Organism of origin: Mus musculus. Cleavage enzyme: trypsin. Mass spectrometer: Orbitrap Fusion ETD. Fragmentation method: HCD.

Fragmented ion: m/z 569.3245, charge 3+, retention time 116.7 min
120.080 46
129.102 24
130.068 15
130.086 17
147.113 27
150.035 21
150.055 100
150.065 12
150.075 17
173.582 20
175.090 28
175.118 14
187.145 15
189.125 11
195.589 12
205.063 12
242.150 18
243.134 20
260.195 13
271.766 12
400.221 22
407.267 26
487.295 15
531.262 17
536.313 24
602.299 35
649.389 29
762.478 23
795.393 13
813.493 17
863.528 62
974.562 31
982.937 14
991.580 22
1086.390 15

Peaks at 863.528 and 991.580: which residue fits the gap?
Gap: 128.052 | Match: glutamine (Q) | Residue mass: 128.059

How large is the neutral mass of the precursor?
A neutral mass of 1704.952 Da follows from (m/z − 1.00728) × 3.

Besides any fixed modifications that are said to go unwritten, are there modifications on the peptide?
No.

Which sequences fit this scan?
{"MASAVAAIQTLLEFLK": "99%"}

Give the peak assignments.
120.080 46 F immonium
129.102 24 y1-H2O
130.068 15 none
130.086 17 y1-NH3
147.113 27 y1
150.035 21 none
150.055 100 none
150.065 12 none
150.075 17 none
173.582 20 none
175.090 28 a2
175.118 14 none
187.145 15 none
189.125 11 none
195.589 12 none
205.063 12 none
242.150 18 IQ internal
243.134 20 LE internal
260.195 13 y2
271.766 12 none
400.221 22 none
407.267 26 y3
487.295 15 y8-H2O(2+)
531.262 17 b6
536.313 24 y4
602.299 35 b7
649.389 29 y5
762.478 23 y6
795.393 13 none
813.493 17 none
863.528 62 y7
974.562 31 y8-NH3
982.937 14 none
991.580 22 y8
1086.390 15 none